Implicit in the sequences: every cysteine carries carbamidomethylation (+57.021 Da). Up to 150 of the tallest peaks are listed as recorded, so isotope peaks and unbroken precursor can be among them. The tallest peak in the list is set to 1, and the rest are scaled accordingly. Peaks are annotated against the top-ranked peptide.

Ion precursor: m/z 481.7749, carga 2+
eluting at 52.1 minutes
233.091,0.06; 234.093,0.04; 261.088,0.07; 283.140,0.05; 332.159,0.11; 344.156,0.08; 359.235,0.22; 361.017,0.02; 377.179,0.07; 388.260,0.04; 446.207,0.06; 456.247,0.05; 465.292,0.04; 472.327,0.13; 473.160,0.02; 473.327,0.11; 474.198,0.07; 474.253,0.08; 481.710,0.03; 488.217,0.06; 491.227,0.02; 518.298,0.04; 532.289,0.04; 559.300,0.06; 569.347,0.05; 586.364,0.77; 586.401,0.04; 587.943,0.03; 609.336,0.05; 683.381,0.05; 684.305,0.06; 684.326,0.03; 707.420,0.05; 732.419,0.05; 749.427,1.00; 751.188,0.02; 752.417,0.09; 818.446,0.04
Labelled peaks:
359.24,y3
472.33,y4
586.36,y5
749.43,y6
377.18,b4
491.23,b5
569.35,y5-NH3
474.20,b5-NH3
Rank 1: GGVYNILAR
Reliability: confident, 99%
Alternative assignments: n/a
PTMs: none
Formula: C43H71N13O12
Monoisotopic mass: 961.5345 Da
Precursor error: +0.8 ppm
Bond coverage: 4 of 8
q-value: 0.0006
Species: Flavobacterium johnsoniae
Observed mass: 961.535 Da
Peptide ends: one end was not made by the enzyme

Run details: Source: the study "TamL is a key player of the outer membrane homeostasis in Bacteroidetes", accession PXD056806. The sample analysed here came from Flavobacterium johnsoniae. Sample conditions: medium: CYE medium. The proteins had been digested by trypsin. The data come from timsTOF Pro.